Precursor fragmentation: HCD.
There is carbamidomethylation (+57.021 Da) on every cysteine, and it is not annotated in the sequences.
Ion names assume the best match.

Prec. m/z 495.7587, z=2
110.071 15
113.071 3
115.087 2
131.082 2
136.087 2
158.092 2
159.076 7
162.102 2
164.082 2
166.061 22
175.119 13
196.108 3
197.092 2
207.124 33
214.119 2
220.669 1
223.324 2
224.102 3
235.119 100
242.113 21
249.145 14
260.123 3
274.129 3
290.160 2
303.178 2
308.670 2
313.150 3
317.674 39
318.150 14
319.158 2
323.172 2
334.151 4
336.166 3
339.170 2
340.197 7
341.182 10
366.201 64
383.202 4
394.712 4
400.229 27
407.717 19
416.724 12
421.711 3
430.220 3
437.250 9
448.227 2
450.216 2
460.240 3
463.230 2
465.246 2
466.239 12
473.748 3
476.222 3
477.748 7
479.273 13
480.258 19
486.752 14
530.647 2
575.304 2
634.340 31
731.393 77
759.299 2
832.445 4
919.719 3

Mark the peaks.
110.07 imm. H, 131.08 a2, 158.09 y1-NH3, 159.08 b2, 175.12 y1, 207.12 internal PH-CO, 235.12 internal PH, 242.11 b3-H2O, 249.15 y5++, 260.12 b3, 303.18 y3, 317.67 y6++, 323.17 internal PPGA, 336.17 internal TPH, 366.20 y7++, 383.20 y4-NH3, 400.23 y4, 407.72 y8-H2O++, 416.72 y8++, 460.24 y9++, 476.22 b5-H2O, 480.26 y5-NH3, 486.75 parent-H2O++, 634.34 y6, 731.39 y7, 832.45 y8

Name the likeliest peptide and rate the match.
ASTPHPPGAR
Probability correct: 0.99
Other contenders: none in contention

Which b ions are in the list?
b2 and b3.

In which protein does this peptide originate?
Glutaminyl-peptide cyclotransferase (QPCT, Q16769), residues 224 to 233.

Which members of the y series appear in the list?
y1, y3, y4, y5, y6, y7, y8 and y9.

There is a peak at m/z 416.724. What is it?
At m/z 416.724: y8++, corresponding to the last 8 residues (TPHPPGAR), charge 2+.